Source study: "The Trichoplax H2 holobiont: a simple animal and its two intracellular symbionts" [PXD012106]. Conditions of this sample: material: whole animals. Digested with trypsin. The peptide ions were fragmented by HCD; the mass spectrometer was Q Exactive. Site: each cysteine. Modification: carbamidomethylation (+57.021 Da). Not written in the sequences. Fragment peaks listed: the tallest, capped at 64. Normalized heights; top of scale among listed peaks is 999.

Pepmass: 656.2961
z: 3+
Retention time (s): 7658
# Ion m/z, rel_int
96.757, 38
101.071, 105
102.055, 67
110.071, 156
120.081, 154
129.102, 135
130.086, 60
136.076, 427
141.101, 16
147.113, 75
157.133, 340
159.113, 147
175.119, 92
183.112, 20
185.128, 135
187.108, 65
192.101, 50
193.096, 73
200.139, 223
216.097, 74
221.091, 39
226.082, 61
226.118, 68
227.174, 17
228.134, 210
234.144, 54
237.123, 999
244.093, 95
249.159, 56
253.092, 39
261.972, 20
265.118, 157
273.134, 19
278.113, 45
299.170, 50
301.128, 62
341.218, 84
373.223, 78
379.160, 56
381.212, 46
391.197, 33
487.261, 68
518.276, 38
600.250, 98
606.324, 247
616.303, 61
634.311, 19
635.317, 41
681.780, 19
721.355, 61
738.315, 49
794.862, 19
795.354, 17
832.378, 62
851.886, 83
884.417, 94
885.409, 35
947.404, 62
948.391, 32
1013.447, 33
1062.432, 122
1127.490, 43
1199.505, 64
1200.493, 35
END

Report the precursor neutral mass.
The value is 1965.866 Da, the product of (m/z − 1.00728) and 3.

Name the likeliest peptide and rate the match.
TYNILYHDDSEENPTR
Confidence in the match: 99%
Lower-ranked matches: none found

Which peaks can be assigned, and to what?
y1: 175.119
y3: 373.223
y4: 487.261
y5: 616.303
y7: 832.378
y8: 947.404
y9: 1062.432
y10(2+): 600.250
y11(2+): 681.780
y12(2+): 738.315
y13(2+): 794.862
y14(2+): 851.886
b2: 265.118
b3: 379.160
a2: 237.123
int NI-CO: 200.139
int EN-CO: 216.097
int EN-H2O: 226.082
int IL: 227.174
int NI: 228.134
int EN: 244.093
int HD: 253.092
int YH-CO: 273.134
int YN: 278.113
int YH: 301.128
int NIL: 341.218
int YNI: 391.197
immonium E: 102.055
immonium H: 110.071
immonium Y: 136.076

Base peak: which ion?
What appears at m/z 237.123 is a2, namely the first 2 residues (TY), charge 1+, minus CO.

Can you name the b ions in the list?
b2 and b3.

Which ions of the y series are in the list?
y1, y3, y4, y5, y7, y8, y9, y10, y11, y12, y13 and y14.

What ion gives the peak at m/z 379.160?
The ion at m/z 379.160 is b3, corresponding to the first 3 residues (TYN), charge 1+.